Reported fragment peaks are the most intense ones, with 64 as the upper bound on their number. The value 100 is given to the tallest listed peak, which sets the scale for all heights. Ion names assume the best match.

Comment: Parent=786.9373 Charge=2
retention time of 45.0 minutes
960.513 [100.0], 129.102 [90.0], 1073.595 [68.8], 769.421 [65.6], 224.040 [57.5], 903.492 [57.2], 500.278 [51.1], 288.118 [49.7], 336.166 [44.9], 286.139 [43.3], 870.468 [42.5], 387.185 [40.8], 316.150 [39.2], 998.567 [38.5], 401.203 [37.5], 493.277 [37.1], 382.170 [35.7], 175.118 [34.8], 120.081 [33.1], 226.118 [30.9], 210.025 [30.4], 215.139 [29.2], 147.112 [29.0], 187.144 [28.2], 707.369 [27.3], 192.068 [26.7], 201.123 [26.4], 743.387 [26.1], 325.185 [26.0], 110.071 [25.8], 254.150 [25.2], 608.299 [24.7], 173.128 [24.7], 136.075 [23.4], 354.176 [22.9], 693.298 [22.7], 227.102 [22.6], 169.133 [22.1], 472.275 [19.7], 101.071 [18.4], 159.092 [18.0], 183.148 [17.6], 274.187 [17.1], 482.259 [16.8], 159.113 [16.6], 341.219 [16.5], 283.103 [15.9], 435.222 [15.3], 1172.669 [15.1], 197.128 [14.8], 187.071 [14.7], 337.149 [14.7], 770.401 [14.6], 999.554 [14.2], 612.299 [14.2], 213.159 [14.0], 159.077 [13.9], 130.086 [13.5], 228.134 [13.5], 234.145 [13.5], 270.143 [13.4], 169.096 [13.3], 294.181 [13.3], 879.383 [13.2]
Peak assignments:
147.112: y1
294.181: y2
493.277: y4
608.299: y5
707.369: y6
903.492: y8
960.513: y9
1073.595: y10
1172.669: y11
215.139: b2
401.203: b4
500.278: b5
129.102: y1-H2O
130.086: y1-NH3
197.128: b2-H2O
254.150: b3-H2O
482.259: b5-H2O
187.144: a2
472.275: a5
286.139: int. GEV
288.118: int. TGE
387.185: int. TGEV
101.071: immonium Q
120.081: immonium F
Putative peptide: LTGEVLGPVVDAQFK
P(correct): 0.99
Other contenders: none found
Bonds covered: 10 of 14 | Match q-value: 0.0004 | Stretches of unproven order: L1-T2, G3-E4, P8-V9, A12-Q13

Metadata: Peptides were generated by digestion with trypsin. Spectra from Q Exactive HF.